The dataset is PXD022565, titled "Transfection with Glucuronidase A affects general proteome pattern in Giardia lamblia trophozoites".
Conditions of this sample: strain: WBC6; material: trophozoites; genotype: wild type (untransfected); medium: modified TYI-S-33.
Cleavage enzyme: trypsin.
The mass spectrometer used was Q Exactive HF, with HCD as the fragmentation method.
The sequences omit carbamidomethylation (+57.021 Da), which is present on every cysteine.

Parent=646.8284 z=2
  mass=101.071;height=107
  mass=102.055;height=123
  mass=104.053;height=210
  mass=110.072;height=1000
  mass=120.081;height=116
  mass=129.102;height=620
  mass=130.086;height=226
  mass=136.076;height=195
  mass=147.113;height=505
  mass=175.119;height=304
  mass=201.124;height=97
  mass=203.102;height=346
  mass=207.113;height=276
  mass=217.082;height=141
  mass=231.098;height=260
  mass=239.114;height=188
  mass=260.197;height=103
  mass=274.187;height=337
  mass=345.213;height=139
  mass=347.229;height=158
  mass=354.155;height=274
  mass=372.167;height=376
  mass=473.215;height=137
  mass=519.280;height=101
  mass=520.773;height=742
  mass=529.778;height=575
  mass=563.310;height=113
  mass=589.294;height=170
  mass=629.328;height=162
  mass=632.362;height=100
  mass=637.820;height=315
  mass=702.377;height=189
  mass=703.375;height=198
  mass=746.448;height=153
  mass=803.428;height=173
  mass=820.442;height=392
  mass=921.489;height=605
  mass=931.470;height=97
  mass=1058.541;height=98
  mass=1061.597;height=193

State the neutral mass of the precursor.
1291.642 Da, calculated as (m/z − 1.00728) × 2.

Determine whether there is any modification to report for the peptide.
Negative.

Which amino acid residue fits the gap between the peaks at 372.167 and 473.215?
The difference is 101.048, which corresponds to threonine (T), residue mass 101.048.

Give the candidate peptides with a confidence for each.
SFHTGSISESLK
Confidence: 99%
Could also be: -

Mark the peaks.
* 102.06 = imm E
* 110.07 = imm H
* 120.08 = imm F
* 129.10 = y1-H2O
* 130.09 = y1-NH3
* 147.11 = y1
* 201.12 = SI internal
* 207.11 = a2
* 217.08 = SE internal
* 239.11 = HT internal
* 260.20 = y2
* 347.23 = y3
* 354.16 = b3-H2O
* 372.17 = b3
* 473.22 = b4
* 520.77 = y10-H2O(2+)
* 529.78 = y10(2+)
* 637.82 = prec-H2O(2+)
* 820.44 = y8
* 921.49 = y9
* 1058.54 = y10

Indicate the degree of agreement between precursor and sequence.
The error is +1.1 ppm, given a calculated m/z of 646.8277.

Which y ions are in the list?
y1, y2, y3, y8, y9 and y10.

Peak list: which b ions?
b3 and b4.